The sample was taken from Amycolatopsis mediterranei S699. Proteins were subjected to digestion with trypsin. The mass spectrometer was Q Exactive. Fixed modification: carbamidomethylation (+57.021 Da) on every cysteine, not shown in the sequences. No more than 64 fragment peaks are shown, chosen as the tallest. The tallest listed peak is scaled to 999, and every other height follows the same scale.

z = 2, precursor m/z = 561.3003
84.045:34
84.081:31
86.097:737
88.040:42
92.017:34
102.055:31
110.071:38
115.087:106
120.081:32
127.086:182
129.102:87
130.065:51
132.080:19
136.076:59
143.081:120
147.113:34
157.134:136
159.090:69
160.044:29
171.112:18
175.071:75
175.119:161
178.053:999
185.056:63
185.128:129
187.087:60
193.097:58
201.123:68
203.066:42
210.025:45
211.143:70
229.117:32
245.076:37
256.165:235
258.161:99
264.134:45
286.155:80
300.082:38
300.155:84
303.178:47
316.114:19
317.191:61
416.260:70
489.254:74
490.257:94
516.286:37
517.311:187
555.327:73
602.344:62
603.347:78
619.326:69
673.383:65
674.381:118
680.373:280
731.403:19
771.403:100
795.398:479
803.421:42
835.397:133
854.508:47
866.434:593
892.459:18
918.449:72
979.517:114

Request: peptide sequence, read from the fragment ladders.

The 2+ precursor ion, m/z 561.3003, has neutral mass 1120.586 Da.

The y series is read from the C-terminus and starts from water plus a proton (19.018):
y1 175.119: +156.101 = R
y3 317.191: +142.072 = a mass that would fit A + A
y4 416.260: +99.069 = V
y5 517.311: +101.051 = T
y6 680.373: +163.062 = Y
y7 795.398: +115.025 = D
y8 866.434: +71.036 = A
y9 979.517: +113.083 = L/I
End of the y ladder to MH+: 142.08 = a mass that would fit A + A

b ladder from the N-terminus, baseline proton = 1.007:
b2 143.081: +142.074 = a mass that would fit A + A
b3 256.165: +113.084 = L/I

Sequence with mass gaps: [142.074 Da]LADYTV[142.072 Da]R. L stands for leucine or isoleucine, which have the same mass.

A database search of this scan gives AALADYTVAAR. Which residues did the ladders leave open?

AA accounts for the 142.074 gap (calc. 142.074).
AA accounts for the 142.072 gap (calc. 142.074).
The whole peptide comes to 1120.588 Da, against 1120.586 measured.

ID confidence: confident
Labelled peaks:
L/I immonium 86.097
D immonium 88.040
a(2) 115.087
Y immonium 136.076
b(2) 143.081
int(AL-CO) 157.134
int(VA) 171.112
y(1) 175.119
int(AL) 185.128
int(TV) 201.123
b(3) 256.165
int(LAD) 300.155
y(3) 317.191
y(4) 416.260
y(5) 517.311
y(6) 680.373
y(7) 795.398
y(8) 866.434
y(9) 979.517